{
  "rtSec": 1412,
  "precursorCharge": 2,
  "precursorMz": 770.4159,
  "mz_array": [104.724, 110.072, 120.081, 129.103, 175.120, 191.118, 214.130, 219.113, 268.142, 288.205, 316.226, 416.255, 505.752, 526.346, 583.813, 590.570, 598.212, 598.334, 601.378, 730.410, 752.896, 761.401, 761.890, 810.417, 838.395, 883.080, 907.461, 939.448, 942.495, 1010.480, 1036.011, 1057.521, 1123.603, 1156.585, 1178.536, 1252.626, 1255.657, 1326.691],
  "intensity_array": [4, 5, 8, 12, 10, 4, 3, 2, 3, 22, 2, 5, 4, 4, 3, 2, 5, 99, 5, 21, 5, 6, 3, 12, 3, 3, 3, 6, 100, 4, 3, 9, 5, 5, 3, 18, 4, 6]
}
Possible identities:
* GRAVVDPDEALEIR - confident
Modifications: none
Explained intensity: 80%
Cleavages seen: 10 of 13
Neutral mass: 1538.817 Da
Annotated peaks: y(1) 175.120 | b(2) 214.130 | b(3)-NH3 268.142 | y(2) 288.205 | b(10)^2+ 505.752 | b(6) 598.334 | y(5) 601.378 | y(6) 730.410 | p-H2O^2+ 761.401 | p-NH3^2+ 761.890 | b(8) 810.417 | b(9) 939.448 | y(8) 942.495 | b(10) 1010.480 | y(9) 1057.521 | y(10) 1156.585 | b(12) 1252.626 | y(11) 1255.657 | y(12) 1326.691

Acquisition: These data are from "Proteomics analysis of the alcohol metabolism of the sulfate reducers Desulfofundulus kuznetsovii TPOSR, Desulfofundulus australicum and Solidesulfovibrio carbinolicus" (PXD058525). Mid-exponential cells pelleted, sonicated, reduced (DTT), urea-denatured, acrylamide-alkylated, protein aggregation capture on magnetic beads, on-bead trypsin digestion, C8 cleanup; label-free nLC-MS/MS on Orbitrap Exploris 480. Recorded for this sample: material: cells; genotype: wild type; treatment: electron donor: ethanol; dose: 20 mM; medium: sulfate basal medium with cobalt and vitamin B12; time: mid-exponential phase. Digestion enzyme: trypsin. Instrument: Orbitrap Exploris 480, HCD.